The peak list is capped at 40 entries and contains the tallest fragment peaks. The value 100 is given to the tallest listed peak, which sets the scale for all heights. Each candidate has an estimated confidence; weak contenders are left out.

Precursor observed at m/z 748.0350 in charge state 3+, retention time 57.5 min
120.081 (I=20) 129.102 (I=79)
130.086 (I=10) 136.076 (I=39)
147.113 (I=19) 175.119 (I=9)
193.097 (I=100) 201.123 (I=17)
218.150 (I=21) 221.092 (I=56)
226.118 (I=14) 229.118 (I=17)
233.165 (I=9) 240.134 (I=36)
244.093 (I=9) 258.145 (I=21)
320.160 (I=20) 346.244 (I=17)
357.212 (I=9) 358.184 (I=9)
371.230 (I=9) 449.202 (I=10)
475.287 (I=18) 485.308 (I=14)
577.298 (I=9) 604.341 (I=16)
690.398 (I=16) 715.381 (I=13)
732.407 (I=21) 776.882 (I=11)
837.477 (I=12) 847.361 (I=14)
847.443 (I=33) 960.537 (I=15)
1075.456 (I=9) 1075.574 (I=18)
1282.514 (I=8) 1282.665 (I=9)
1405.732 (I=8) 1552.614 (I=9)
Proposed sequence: GYVEKIFSGGEDLDQEEKAK (fairly high, 90%)
Modifications: none
Elemental formula: C98H152N24O36
Precursor error: +1.4 ppm
Matched intensity: 68%
Bonds covered: 8 of 19
Source protein: Uncharacterized protein KIAA0513 (KIAA0513, O60268)
Organism: Homo sapiens
Precursor neutral mass: 2241.083 Da
Stretches of unproven order: G1-Y2, I6-E16
Annotated peaks: 147.113 -> y1, 218.150 -> y2, 346.244 -> y3, 475.287 -> y4, 221.092 -> b2, 320.160 -> b3, 449.202 -> b4, 577.298 -> b5, 129.102 -> y1-H2O, 130.086 -> y1-NH3, 201.123 -> y2-NH3, 358.184 -> y6-NH3 2+, 193.097 -> a2, 229.118 -> int(VE), 240.134 -> int(EK-H2O), 244.093 -> int(DQ), 258.145 -> int(EK), 357.212 -> int(VEK), 371.230 -> int(EKI), 120.081 -> immonium F, 136.076 -> immonium Y

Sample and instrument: Organism of origin: Homo sapiens. Experimental condition: clinical group: histologically normal; time: adult; material: frontal cortex; extract: basic reversed-phase peptide fractionation; method: basic reversed-phase fractionation, LTQ Orbitrap Elite; fraction: 19. Peptides were produced with trypsin as the protease. Fragmentation method: HCD.